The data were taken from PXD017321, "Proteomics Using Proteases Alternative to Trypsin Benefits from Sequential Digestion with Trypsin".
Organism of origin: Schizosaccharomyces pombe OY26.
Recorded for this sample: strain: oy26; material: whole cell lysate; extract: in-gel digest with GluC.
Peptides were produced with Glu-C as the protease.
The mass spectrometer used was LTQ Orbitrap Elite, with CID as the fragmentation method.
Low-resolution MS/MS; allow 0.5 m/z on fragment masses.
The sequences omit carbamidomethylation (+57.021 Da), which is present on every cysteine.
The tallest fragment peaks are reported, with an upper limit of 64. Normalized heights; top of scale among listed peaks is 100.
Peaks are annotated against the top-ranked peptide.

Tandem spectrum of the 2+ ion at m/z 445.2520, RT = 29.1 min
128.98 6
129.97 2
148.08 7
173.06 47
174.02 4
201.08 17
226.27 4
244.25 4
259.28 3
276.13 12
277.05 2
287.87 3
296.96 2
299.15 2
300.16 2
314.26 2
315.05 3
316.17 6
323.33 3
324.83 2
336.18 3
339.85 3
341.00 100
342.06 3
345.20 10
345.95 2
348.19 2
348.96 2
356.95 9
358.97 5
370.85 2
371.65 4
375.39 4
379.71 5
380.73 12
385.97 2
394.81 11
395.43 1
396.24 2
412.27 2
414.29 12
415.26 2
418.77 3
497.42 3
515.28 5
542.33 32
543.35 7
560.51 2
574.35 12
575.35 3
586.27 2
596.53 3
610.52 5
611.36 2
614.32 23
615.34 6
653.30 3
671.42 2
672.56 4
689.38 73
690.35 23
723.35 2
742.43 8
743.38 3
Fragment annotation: [(148.08, "y(1)+"), (276.13, "y(2)+"), (574.35, "y(5)+"), (689.38, "y(6)+"), (345.20, "y(6)++"), (394.81, "y(7)++"), (201.08, "b(2)+"), (316.17, "b(3)+"), (515.28, "b(5)+"), (614.32, "b(6)+"), (742.43, "b(7)+"), (671.42, "y(6)-H2O+"), (173.06, "a(2)+"), (575.35, "y(5)+ isotope"), (615.34, "b(6)+ isotope"), (690.35, "y(6)+ isotope"), (743.38, "b(7)+ isotope")]
Sequences that fit:
* TVDKAVKE	secure, 99%
Modifications: none
Intensity explained: 48%
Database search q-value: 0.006
Protein match: Probable heat shock protein ssa2 (ssa2, O59855)
Location: 567-574
Taxon: Schizosaccharomyces pombe
Observed mass: 888.489 Da
Residues the ladder does not order: K4-A5